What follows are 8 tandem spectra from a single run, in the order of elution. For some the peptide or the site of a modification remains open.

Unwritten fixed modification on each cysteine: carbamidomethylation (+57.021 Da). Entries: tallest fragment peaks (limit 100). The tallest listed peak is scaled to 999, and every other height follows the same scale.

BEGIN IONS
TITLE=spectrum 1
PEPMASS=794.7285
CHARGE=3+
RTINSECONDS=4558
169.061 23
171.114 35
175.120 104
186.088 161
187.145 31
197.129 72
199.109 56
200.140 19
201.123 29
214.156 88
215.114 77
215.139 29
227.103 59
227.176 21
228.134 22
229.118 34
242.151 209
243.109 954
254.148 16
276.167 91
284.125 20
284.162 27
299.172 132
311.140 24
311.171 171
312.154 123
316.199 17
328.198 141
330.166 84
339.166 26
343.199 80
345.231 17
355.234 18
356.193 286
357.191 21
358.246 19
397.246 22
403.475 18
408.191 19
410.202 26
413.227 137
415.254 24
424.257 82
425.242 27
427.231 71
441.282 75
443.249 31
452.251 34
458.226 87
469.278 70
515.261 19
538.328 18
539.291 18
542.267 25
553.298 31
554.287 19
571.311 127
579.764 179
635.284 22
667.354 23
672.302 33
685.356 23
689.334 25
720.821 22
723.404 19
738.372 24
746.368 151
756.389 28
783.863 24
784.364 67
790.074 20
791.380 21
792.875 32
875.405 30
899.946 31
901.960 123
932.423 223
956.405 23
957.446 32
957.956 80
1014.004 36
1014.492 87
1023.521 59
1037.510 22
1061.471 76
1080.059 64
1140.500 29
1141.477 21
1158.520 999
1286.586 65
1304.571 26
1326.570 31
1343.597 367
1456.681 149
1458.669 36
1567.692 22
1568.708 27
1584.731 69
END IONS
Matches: {"GGQILDTIQLGQPEGEGFEHTR": "99%"}
Molecular formula: C102H160N30O36
Bonds covered: 19 of 21
Interpreted peaks:
m/z 171.114: internal-LG
m/z 175.120: y1
m/z 186.088: internal-GQ
m/z 187.145: internal-TI-CO
m/z 197.129: internal-TI-H2O
m/z 199.109: internal-PE-CO
m/z 201.123: internal-LD-CO
m/z 214.156: internal-QI-CO
m/z 215.114: a3
m/z 215.139: internal-TI
m/z 227.103: internal-PE
m/z 227.176: internal-IL
m/z 229.118: internal-LD
m/z 242.151: internal-QI
m/z 243.109: b3
m/z 276.167: y2
m/z 284.125: internal-PEG
m/z 299.172: internal-GQI
m/z 312.154: internal-LDT-H2O
m/z 328.198: a4
m/z 330.166: internal-LDT
m/z 339.166: b4-NH3
m/z 343.199: internal-TIQ
m/z 355.234: internal-QIL
m/z 356.193: b4
m/z 413.227: y3
m/z 427.231: internal-QLGQ
m/z 441.282: a5
m/z 443.249: internal-ILDT
m/z 452.251: b5-NH3
m/z 458.226: internal-DTIQ
m/z 469.278: b5
m/z 542.267: y4
m/z 579.764: y10^2
m/z 635.284: y11-NH3^2
m/z 672.302: y12^2
m/z 685.356: b7
m/z 689.334: y5
m/z 746.368: y6
m/z 783.863: y14-H2O^2
m/z 784.364: y14-NH3^2
m/z 792.875: y14^2
m/z 875.405: y7
m/z 899.946: y16^2
m/z 932.423: y8
m/z 957.446: y17^2
m/z 1014.004: y18^2
m/z 1061.471: y9
m/z 1140.500: y10-H2O
m/z 1141.477: y10-NH3
m/z 1158.520: y10
m/z 1286.586: y11
m/z 1326.570: y12-NH3
m/z 1343.597: y12
m/z 1456.681: y13
m/z 1584.731: y14

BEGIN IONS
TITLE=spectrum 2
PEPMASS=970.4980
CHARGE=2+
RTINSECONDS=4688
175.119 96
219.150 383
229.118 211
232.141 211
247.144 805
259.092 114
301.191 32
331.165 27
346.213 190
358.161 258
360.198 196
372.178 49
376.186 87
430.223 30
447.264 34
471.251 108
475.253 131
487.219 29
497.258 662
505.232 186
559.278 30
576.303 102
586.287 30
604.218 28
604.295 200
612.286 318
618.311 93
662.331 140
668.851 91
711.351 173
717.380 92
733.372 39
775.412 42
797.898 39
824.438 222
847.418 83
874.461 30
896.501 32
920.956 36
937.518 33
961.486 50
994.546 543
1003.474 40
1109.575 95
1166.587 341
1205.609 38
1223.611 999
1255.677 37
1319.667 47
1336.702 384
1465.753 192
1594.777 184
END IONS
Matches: {"VFVEELGGDGLLVDHQGR": "99%"}
Molecular formula: C85H134N24O28
Bonds covered: 17 of 17
Interpreted peaks:
m/z 175.119: y1
m/z 219.150: a2
m/z 229.118: internal-VE
m/z 232.141: y2
m/z 247.144: b2
m/z 259.092: internal-EE
m/z 346.213: b3
m/z 358.161: internal-VEE
m/z 360.198: y3
m/z 372.178: internal-EEL
m/z 376.186: internal-FVE
m/z 475.253: b4
m/z 497.258: y4
m/z 505.232: internal-FVEE
m/z 576.303: a5
m/z 586.287: b5-H2O
m/z 604.295: b5
m/z 612.286: y5
m/z 668.851: y13^2
m/z 711.351: y6
m/z 717.380: b6
m/z 733.372: y14^2
m/z 797.898: y15^2
m/z 824.438: y7
m/z 847.418: y16^2
m/z 920.956: y17^2
m/z 937.518: y8
m/z 961.486: precursor-H2O^2
m/z 994.546: y9
m/z 1003.474: b10
m/z 1109.575: y10
m/z 1166.587: y11
m/z 1205.609: y12-H2O
m/z 1223.611: y12
m/z 1319.667: y13-NH3
m/z 1336.702: y13
m/z 1465.753: y14
m/z 1594.777: y15

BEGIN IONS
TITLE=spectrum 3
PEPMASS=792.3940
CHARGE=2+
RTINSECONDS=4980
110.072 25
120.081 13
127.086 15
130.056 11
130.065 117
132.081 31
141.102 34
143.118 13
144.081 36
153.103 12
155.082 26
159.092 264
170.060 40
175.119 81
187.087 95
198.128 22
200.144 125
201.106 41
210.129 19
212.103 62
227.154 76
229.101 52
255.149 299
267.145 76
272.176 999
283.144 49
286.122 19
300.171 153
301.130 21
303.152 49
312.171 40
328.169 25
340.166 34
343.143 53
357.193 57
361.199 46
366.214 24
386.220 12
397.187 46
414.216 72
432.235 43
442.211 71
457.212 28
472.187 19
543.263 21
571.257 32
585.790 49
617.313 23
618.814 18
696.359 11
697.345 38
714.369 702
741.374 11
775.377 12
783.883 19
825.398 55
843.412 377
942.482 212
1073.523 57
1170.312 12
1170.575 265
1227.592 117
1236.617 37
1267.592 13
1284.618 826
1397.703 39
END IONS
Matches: {"WIGGPMVEPGQAWR": "99%"}
Molecular formula: C73H106N20O18S
Bonds covered: 12 of 13
Interpreted peaks:
m/z 127.086: internal-GP-CO
m/z 155.082: internal-GP
m/z 159.092: imm. W
m/z 175.119: y1
m/z 201.106: internal-PM-CO
m/z 212.103: internal-GGP
m/z 229.101: internal-PM
m/z 272.176: a2
m/z 286.122: internal-GPM
m/z 300.171: b2
m/z 328.169: internal-PMV
m/z 343.143: internal-GGPM
m/z 357.193: b3
m/z 361.199: y2
m/z 386.220: a4
m/z 414.216: b4
m/z 432.235: y3
m/z 457.212: internal-PMVE
m/z 543.263: y4-NH3
m/z 585.790: y10^2
m/z 617.313: y5
m/z 697.345: y6-NH3
m/z 714.369: y6
m/z 741.374: b7
m/z 783.883: precursor-NH3^2
m/z 825.398: y7-H2O
m/z 843.412: y7
m/z 942.482: y8
m/z 1073.523: y9
m/z 1170.575: y10
m/z 1227.592: y11
m/z 1267.592: y12-NH3
m/z 1284.618: y12
m/z 1397.703: y13

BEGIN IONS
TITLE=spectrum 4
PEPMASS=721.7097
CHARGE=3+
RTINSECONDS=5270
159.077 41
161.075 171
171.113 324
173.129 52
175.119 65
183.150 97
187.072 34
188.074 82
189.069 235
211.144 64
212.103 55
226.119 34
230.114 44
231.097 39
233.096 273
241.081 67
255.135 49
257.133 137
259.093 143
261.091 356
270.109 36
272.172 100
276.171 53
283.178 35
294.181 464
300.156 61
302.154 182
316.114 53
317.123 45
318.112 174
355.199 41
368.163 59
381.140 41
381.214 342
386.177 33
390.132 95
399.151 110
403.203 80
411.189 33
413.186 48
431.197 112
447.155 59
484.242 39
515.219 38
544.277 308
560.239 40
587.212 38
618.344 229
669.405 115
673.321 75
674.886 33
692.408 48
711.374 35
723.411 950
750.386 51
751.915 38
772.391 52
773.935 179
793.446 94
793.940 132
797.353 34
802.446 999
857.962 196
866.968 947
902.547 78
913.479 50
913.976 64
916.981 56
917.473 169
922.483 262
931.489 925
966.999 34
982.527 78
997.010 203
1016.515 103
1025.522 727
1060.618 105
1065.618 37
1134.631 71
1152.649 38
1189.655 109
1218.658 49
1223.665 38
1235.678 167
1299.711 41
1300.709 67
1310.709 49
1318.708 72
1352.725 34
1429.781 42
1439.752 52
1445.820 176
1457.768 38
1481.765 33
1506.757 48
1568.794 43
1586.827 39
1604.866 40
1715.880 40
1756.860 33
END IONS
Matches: {"LGMEEGTPLPRPIVEYSFK": "99%"}
Molecular formula: C99H155N23O29S
Bonds covered: 15 of 18
Interpreted peaks:
m/z 159.077: internal-GT
m/z 161.075: internal-GM-CO
m/z 171.113: b2
m/z 183.150: internal-PL-CO
m/z 187.072: internal-EG
m/z 189.069: internal-GM
m/z 211.144: internal-PL
m/z 231.097: internal-EE-CO
m/z 233.096: internal-ME-CO
m/z 241.081: internal-EE-H2O
m/z 259.093: internal-EE
m/z 261.091: internal-ME
m/z 276.171: y2-H2O
m/z 294.181: y2
m/z 302.154: b3
m/z 316.114: internal-EEG
m/z 318.112: internal-GME
m/z 381.214: y3
m/z 390.132: internal-MEE
m/z 403.203: a4
m/z 413.186: b4-H2O
m/z 431.197: b4
m/z 447.155: internal-GMEE
m/z 544.277: y4
m/z 560.239: b5
m/z 618.344: y10^2
m/z 673.321: y5
m/z 674.886: y11^2
m/z 692.408: internal-PRPIVE
m/z 723.411: y12^2
m/z 772.391: y6
m/z 773.935: y13^2
m/z 793.446: y14-H2O^2
m/z 793.940: y14-NH3^2
m/z 797.353: b8-H2O
m/z 802.446: y14^2
m/z 857.962: y15-H2O^2
m/z 866.968: y15^2
m/z 922.483: y16-H2O^2
m/z 931.489: y16^2
m/z 982.527: y8
m/z 997.010: y17^2
m/z 1016.515: y18-H2O^2
m/z 1025.522: y18^2
m/z 1218.658: y10-NH3
m/z 1235.678: y10
m/z 1445.820: y12

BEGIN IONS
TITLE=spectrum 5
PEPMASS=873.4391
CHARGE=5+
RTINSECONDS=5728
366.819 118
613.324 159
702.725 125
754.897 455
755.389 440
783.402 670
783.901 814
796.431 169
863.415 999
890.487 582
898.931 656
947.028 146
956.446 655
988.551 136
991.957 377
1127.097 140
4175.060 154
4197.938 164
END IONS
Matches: {"LVASAVYTRPHELATIGLTEEEADACGPADVYVASFRPMR": "60%"}
Interpreted peaks:
m/z 613.324: y10^2
m/z 754.897: y13^2
m/z 783.402: y14^2
m/z 783.901: y14^2 iso1
m/z 796.431: b15-H2O^2
m/z 863.415: y15^2
m/z 890.487: b17^2
m/z 898.931: y16^2
m/z 947.028: b18^2
m/z 956.446: y17^2
m/z 988.551: b19-H2O^2
m/z 991.957: y18^2

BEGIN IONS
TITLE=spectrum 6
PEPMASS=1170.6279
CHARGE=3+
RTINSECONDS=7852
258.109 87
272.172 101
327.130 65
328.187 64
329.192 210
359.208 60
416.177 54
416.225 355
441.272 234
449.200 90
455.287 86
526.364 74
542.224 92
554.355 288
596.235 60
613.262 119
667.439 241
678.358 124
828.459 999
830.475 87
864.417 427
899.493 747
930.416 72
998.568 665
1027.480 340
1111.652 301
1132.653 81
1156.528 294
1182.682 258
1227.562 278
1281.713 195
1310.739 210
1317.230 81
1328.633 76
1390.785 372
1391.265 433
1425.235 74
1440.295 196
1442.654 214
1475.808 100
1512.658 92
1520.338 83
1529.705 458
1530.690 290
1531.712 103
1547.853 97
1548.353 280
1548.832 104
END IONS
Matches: {"GEASAGSAVFAGIEGTRPVLTEVQALVAPSTLASPR": "90%"}
Molecular formula: C153H253N43O51
Bonds covered: 15 of 35
Interpreted peaks:
m/z 258.109: b3
m/z 272.172: y2
m/z 327.130: b4-H2O
m/z 359.208: y3
m/z 416.177: b5
m/z 542.224: b7-H2O
m/z 613.262: b8-H2O
m/z 828.459: y8
m/z 899.493: y9
m/z 930.416: b11-H2O
m/z 998.568: y10
m/z 1111.652: y11
m/z 1182.682: y12
m/z 1281.713: y25^2
m/z 1310.739: y13
m/z 1317.230: y26^2
m/z 1390.785: y27^2
m/z 1425.235: b30-NH3^2
m/z 1440.295: y28^2
m/z 1475.808: y29^2
m/z 1547.853: y31^2
m/z 1548.353: y31^2 iso1

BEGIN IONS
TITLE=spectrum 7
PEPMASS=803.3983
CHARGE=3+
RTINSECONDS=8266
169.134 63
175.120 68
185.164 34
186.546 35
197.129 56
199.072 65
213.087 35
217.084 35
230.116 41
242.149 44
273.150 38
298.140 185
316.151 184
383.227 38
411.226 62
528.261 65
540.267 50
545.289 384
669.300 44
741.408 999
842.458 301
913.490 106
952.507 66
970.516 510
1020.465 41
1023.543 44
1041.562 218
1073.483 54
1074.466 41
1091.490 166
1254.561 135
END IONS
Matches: {"ESVIEEFADAYLAGATPVPCIR": "99%"}
Molecular formula: C107H166N26O35S
Bonds covered: 12 of 21
Interpreted peaks:
m/z 169.134: internal-PV-CO
m/z 175.120: y1
m/z 197.129: internal-PV
m/z 199.072: b2-H2O
m/z 217.084: b2
m/z 230.116: internal-GAT
m/z 242.149: internal-LAG
m/z 273.150: y4^2
m/z 298.140: b3-H2O
m/z 316.151: b3
m/z 411.226: b4-H2O
m/z 528.261: y4-NH3
m/z 540.267: b5-H2O
m/z 545.289: y4
m/z 669.300: b6-H2O
m/z 741.408: y6
m/z 842.458: y7
m/z 913.490: y8
m/z 952.507: y9-H2O
m/z 970.516: y9
m/z 1020.465: b9
m/z 1023.543: y10-H2O
m/z 1041.562: y10
m/z 1073.483: b10-H2O
m/z 1091.490: b10
m/z 1254.561: b11

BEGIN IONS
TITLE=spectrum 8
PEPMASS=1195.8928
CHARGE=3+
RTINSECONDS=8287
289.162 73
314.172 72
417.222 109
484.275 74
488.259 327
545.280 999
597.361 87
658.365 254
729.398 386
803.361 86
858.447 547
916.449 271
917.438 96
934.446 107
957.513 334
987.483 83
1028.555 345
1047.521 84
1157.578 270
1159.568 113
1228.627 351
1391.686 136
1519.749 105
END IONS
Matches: {"GEMSLMTALLEEGSGQMDSVQYAEAVEALGAQNR": "90%"}
Molecular formula: C148H241N41O56S3
Bonds covered: 15 of 33
Interpreted peaks:
m/z 289.162: y2
m/z 314.172: internal-EAL
m/z 417.222: y3
m/z 488.259: y4
m/z 545.280: y5
m/z 658.365: y6
m/z 729.398: y7
m/z 858.447: y8
m/z 934.446: b9
m/z 957.513: y9
m/z 1028.555: y10
m/z 1047.521: b10
m/z 1157.578: y11
m/z 1228.627: y12
m/z 1391.686: y13
m/z 1519.749: y14

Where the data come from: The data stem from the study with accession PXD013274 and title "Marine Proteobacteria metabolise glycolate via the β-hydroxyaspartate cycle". Biological source: Paracoccus denitrificans PD1222. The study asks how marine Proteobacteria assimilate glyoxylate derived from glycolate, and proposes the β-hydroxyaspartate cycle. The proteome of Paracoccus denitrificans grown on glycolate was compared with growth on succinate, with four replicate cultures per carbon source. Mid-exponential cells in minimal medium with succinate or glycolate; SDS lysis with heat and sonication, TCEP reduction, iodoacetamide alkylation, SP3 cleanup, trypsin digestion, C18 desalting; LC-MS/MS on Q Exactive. Digestion protease: trypsin. Analysis was carried out on Q Exactive.